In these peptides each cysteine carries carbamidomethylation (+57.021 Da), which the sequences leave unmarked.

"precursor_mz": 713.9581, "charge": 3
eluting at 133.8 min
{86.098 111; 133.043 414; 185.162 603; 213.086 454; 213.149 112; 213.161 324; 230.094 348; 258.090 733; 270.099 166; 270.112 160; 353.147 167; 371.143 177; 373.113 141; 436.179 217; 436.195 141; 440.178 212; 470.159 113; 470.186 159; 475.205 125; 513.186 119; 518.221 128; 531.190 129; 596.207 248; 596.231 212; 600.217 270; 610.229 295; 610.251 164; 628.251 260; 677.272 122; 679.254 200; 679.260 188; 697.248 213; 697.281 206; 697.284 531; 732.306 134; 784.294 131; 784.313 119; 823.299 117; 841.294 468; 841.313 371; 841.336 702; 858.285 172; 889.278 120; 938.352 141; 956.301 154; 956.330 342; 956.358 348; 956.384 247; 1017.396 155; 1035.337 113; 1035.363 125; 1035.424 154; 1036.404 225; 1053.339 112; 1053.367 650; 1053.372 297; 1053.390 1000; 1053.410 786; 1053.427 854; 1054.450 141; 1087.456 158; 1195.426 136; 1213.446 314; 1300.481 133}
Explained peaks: 86.098 is imm. L/I, 133.043 is imm. C(cam), 185.162 is a2, 213.161 is b2, 270.112 is int(PDG), 373.113 is int(CPD), 436.179 is y3, 470.159 is y8-NH3++, 596.207 is y4, 679.254 is y5-H2O, 697.248 is y5, 784.294 is y6, 823.299 is y7-H2O, 841.313 is y7, 938.352 is y8-H2O, 956.358 is y8, 1035.363 is y9-H2O, 1036.404 is y9-NH3, 1053.390 is y9, 1087.456 is b10, 1195.426 is y10-H2O, 1213.446 is y10, 1300.481 is y11
Top hit: LVPCPDGTSCPDGSTCCEK [99%]
Modified residues: only the fixed ones; Molecular formula: C83H134N24O34S4; Monoisotopic mass: 2138.8377 Da; Precursor error: +6.9 ppm; Share of listed intensity explained: 35%; Cleavages seen: 10 of 18; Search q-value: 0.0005; Measured neutral mass: 2138.852 Da; Residues whose order the peaks leave open: L1-V2, P3-T8, C17-K19

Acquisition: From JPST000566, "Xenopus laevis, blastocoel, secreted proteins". The sample material stems from Xenopus laevis. Digestion enzyme: trypsin.